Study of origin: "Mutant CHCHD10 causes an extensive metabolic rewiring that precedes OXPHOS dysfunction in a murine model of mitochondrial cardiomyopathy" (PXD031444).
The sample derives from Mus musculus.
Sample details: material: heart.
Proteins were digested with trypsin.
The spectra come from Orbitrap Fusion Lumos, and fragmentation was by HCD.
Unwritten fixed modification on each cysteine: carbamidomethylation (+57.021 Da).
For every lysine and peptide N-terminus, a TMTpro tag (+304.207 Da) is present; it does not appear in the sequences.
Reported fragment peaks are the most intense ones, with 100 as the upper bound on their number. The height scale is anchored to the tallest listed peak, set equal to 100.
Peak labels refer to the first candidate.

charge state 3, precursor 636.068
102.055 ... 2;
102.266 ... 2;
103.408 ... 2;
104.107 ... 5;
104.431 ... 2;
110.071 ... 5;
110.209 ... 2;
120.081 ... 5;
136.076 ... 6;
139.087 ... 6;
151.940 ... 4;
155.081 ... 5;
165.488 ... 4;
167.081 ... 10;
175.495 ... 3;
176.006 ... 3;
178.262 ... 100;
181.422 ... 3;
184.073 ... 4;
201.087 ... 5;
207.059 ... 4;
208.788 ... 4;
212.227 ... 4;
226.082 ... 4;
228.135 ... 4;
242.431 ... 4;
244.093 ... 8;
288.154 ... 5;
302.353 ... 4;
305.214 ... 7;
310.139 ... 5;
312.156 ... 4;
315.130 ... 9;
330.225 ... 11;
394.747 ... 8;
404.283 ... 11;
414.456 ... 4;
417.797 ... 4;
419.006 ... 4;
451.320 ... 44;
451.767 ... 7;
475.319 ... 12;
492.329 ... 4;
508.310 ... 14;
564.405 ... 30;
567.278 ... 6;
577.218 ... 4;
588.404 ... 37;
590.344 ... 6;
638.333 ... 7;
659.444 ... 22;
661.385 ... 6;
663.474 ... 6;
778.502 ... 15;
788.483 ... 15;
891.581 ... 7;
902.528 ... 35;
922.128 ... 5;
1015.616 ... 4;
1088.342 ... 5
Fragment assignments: 451.320 (y1 +K), 564.405 (y2 +I), 663.474 (y3 +V), 778.502 (y4 +D), 891.581 (y5 +L), 404.283 (b1 +V), 475.319 (b2 +A), 588.404 (b3 +I), 659.444 (b4 +A), 788.483 (b5 +E), 902.528 (b6 +N), 1015.616 (b7 +L), 201.087 (int AE), 226.082 (int EN-H2O), 228.135 (int NL), 244.093 (int EN), 315.130 (int AEN), 102.055 (imm E), 305.214 (intact tag)
Proposed sequence: VAIAENLLDVIK
P(correct): 99%
Molecular formula: C75[13C]14H154N16[15N]4O24
Cleavages seen: 11 of 11
Taxon: Mus musculus
Measured neutral mass: 1905.182 Da
Order taken from the database: none